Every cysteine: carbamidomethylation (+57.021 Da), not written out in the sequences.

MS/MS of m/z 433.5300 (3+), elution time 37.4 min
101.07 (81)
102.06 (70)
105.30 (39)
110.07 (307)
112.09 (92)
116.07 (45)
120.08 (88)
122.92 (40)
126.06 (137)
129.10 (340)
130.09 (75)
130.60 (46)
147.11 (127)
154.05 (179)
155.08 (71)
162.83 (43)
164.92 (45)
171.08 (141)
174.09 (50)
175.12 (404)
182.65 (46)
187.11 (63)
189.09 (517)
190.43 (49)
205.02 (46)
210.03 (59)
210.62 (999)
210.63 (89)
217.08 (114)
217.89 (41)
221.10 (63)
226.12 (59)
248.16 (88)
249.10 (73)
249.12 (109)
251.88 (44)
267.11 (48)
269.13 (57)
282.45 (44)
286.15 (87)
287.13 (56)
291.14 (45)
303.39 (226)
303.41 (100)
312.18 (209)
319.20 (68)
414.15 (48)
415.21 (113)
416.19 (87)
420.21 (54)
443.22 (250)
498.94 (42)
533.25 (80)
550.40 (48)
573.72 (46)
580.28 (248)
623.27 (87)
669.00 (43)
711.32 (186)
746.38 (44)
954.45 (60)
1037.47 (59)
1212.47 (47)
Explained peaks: y1 +R at 175.12 | y2 +H at 312.18 | y3 +M at 443.22 | y4 +H at 580.28 | y5 +M at 711.32 | y6 2+ +K at 420.21 | y7 +D at 954.45 | b2 +SE at 217.08 | y8-NH3 2+ at 533.25 | a2 at 189.09 | imm(Q) at 101.07 | imm(E) at 102.06 | imm(H) at 110.07 | imm(R-NH3) at 112.09
Interpretation: SEQDKMHMHR
Conf.: 99%
Theoretical neutral mass: 1297.5656 Da
Share of listed intensity explained: 36%
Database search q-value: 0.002
From protein: Pyruvate carboxylase (Pcb, Q0E9E2)
Observed mass: 1297.568 Da
Residues whose order the peaks leave open: S1-E2

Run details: The analysed material came from Drosophila melanogaster. Protease: trypsin. Fragmentation was done with HCD.